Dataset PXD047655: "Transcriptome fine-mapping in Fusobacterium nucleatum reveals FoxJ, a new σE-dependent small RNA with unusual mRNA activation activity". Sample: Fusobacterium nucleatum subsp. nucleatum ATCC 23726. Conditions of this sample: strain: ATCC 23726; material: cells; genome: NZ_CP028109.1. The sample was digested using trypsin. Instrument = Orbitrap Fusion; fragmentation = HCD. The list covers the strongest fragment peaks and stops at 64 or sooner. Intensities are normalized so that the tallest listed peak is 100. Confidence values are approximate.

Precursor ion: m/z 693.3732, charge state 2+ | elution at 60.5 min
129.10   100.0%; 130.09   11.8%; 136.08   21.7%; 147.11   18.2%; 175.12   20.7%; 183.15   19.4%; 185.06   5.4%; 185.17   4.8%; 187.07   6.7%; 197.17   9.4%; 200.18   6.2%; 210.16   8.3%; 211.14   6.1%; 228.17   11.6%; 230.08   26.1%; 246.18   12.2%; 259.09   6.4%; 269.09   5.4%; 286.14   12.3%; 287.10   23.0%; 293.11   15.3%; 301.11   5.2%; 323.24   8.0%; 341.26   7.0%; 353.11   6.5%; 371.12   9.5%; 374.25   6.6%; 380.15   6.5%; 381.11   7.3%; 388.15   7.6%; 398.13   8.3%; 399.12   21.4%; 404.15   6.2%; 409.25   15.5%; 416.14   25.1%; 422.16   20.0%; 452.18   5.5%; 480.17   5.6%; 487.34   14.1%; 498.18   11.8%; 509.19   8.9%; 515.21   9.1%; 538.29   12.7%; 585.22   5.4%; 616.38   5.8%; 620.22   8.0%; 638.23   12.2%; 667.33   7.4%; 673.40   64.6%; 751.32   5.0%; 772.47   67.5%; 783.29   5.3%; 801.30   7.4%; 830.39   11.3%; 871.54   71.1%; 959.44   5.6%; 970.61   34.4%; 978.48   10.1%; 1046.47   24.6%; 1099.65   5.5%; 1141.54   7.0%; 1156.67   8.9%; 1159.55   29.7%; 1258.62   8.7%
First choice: DNGEVVVGEIAKR
Confidence: secure
PTMs: none; Elemental formula: C58H100N18O21; Monoisotopic mass: 1384.7310 Da; Precursor mass error: +0.6 ppm; Source protein: Chaperone protein DnaK (dnaK, Q8RH05); Protein positions: 44-56; Protein's organism: Fusobacterium nucleatum; Residues whose order the peaks leave open: D1-N2, A11-K12
Assigned peaks:
129.10   100.0% <none>; 130.09   11.8% <none>; 136.08   21.7% <none>; 147.11   18.2% <none>; 175.12   20.7% <y1>; 183.15   19.4% <none>; 185.06   5.4% <none>; 185.17   4.8% <none>; 187.07   6.7% <internal GE>; 197.17   9.4% <none>; 200.18   6.2% <none>; 210.16   8.3% <none>; 211.14   6.1% <none>; 228.17   11.6% <none>; 230.08   26.1% <b2>; 246.18   12.2% <none>; 259.09   6.4% <none>; 269.09   5.4% <b3-18>; 286.14   12.3% <internal GEV>; 287.10   23.0% <b3>; 293.11   15.3% <none>; 301.11   5.2% <internal NGE>; 323.24   8.0% <none>; 341.26   7.0% <none>; 353.11   6.5% <none>; 371.12   9.5% <none>; 374.25   6.6% <y3>; 380.15   6.5% <none>; 381.11   7.3% <none>; 388.15   7.6% <a4>; 398.13   8.3% <b4-18>; 399.12   21.4% <b4-17>; 404.15   6.2% <none>; 409.25   15.5% <none>; 416.14   25.1% <b4>; 422.16   20.0% <none>; 452.18   5.5% <none>; 480.17   5.6% <none>; 487.34   14.1% <y4>; 498.18   11.8% <b5-17>; 509.19   8.9% <none>; 515.21   9.1% <b5>; 538.29   12.7% <none>; 585.22   5.4% <none>; 616.38   5.8% <y5>; 620.22   8.0% <none>; 638.23   12.2% <none>; 667.33   7.4% <none>; 673.40   64.6% <y6>; 751.32   5.0% <none>; 772.47   67.5% <y7>; 783.29   5.3% <none>; 801.30   7.4% <none>; 830.39   11.3% <none>; 871.54   71.1% <y8>; 959.44   5.6% <none>; 970.61   34.4% <y9>; 978.48   10.1% <none>; 1046.47   24.6% <none>; 1099.65   5.5% <y10>; 1141.54   7.0% <none>; 1156.67   8.9% <y11>; 1159.55   29.7% <none>; 1258.62   8.7% <none>
Apparently also in the isolation window: KVISEYEEYVK, 2+, precursor 693.86. Ions: 147.11 y1, 228.17 b2, 246.18 y2, 341.26 b3, 409.25 y3, 538.29 y4, 667.33 y5, 830.39 y6, 959.44 y7, 978.48 b8, 1046.47 y8, 1141.54 b9, 1159.55 y9, 1258.62 y10